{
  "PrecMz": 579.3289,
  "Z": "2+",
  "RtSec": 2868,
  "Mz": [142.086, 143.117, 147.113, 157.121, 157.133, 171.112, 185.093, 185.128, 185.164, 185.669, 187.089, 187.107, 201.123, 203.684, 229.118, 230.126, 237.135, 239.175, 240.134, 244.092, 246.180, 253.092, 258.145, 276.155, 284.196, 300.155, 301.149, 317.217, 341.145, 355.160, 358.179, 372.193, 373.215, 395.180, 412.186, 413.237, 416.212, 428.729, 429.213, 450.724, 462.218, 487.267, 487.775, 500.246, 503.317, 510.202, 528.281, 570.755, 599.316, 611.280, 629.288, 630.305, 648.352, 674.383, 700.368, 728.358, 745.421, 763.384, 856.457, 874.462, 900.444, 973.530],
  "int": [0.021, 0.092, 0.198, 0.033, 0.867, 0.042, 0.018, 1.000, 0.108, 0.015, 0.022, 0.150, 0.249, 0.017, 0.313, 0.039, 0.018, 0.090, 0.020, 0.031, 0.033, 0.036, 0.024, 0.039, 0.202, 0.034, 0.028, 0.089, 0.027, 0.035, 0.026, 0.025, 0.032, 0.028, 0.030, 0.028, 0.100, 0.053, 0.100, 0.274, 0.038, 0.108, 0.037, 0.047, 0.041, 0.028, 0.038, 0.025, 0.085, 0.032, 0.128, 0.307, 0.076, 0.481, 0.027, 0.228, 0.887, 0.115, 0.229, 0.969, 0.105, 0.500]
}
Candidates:
1) ALVEAGNK[+58.0055]AVK [75%]
Observed mass: 1156.643 Da
Peaks accounted for: [(185.128, "b2"), (874.462, "y8"), (745.421, "y7"), (157.133, "a2"), (973.530, "y9"), (674.383, "y6"), (229.118, "int(VE)"), (201.123, "int(VE-28)"), (856.457, "y8-18"), (284.196, "b3"), (147.113, "y1"), (487.267, "y9(2+)"), (143.117, "int(AV-28)"), (317.217, "y3"), (428.729, "y8-18(2+)"), (171.112, "int(AV)"), (503.317, "y4"), (300.155, "int(VEA)"), (246.180, "y2"), (373.215, "y7(2+)"), (301.149, "int(NK[+58.0055])"), (413.237, "b4"), (258.145, "int(K[+58.0055]A)")]

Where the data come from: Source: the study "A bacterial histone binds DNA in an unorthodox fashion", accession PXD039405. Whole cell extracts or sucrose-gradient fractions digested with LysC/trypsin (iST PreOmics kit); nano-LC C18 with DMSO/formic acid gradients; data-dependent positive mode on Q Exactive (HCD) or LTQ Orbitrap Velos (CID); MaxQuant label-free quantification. Experimental condition: organism: Bdellovibrio bacteriovorus; material: cells; extract: whole cell extract; method: Q Exactive, HCD, 120 min gradient. Digestion: trypsin. Fragmentation was carried out by HCD.